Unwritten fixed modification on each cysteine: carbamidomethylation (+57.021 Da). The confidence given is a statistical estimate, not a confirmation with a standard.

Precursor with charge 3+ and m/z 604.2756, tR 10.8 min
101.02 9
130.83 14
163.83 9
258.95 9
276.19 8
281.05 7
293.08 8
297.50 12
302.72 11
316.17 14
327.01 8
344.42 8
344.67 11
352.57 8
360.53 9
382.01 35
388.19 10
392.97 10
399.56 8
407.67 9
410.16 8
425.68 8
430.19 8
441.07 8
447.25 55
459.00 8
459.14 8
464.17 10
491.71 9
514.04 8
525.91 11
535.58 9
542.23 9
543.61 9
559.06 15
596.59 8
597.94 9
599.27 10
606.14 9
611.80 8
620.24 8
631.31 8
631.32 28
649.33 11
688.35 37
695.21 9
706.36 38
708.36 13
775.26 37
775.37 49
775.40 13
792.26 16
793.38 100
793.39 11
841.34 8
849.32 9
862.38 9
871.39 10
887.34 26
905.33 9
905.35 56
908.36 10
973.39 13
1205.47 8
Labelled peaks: none
Sequence: none found

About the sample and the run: In terms of species, the sample is from Homo sapiens. The protease used was trypsin. The fragmentation method was CID, and the measurements were made on timsTOF Pro.